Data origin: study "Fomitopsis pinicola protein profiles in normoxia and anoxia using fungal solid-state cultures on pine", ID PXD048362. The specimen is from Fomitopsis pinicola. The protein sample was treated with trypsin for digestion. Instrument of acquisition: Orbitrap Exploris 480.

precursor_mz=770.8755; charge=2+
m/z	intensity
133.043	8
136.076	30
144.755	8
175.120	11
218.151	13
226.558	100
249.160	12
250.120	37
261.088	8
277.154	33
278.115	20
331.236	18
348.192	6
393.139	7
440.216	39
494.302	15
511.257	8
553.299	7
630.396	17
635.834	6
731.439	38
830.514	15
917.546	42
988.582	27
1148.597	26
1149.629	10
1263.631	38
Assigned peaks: 175.120 is y1 +R | 630.396 is y6 | 731.439 is y7 +T | 830.514 is y8 +V | 917.546 is y9 +S | 988.582 is y10 +A | 1263.631 is y12 +DC[Carbamidomethyl] | 278.115 is b2 +NY | 393.139 is b3 +D | 261.088 is b2-17 | 250.120 is a2 | 133.043 is immonium C(cam) | 136.076 is immonium Y
Candidate sequences:
#1 NYDC[Carbamidomethyl]ASVTGLTLAR (secure)
Calculated mass: 1539.7351 Da | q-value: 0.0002 | Observed mass: 1539.736 Da | Order not shown by the fragments: N1-Y2, G9-A13